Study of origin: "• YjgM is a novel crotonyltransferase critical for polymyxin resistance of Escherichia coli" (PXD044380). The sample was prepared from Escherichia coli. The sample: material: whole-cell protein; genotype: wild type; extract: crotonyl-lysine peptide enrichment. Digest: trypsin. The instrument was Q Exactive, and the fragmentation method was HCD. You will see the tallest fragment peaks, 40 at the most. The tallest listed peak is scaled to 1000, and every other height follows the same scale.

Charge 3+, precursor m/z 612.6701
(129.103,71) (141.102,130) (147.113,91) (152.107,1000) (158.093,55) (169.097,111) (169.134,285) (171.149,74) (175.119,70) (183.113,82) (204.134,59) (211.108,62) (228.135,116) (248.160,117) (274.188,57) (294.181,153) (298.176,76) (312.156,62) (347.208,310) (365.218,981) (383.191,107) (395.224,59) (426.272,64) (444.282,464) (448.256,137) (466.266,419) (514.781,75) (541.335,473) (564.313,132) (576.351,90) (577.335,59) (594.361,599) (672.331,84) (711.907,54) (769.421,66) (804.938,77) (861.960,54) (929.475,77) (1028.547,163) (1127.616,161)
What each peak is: 147.113 (y1 +K), 204.134 (y2 +G), 672.331 (y7), 929.475 (y9 +TR), 1028.547 (y10 +V), 514.781 (y10++), 1127.616 (y11 +V), 564.313 (y11++), 711.907 (y13++ +K[+68.0262]V), 769.421 (y14++ +D), 804.938 (y15++ +A), 861.960 (y16++ +N), 228.135 (b2 +IN), 129.103 (y1-H2O), 211.108 (b2-NH3)
Sequence: INADK[+68.0262]VVVTRPGGEQGK [99%]
Molecular formula: C79H134N24O26 | Calculated monoisotopic mass: 1834.9901 Da | Explained intensity: 18% | Backbone bonds with an ion: 10 of 16 | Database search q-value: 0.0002 | Source protein: Lipopolysaccharide export system protein LptA (lptA, P0ADV3) | Residues: 67-83 | Organism: Escherichia coli | Stretches of unproven order: K5-V6, T9-R10, P11-Q15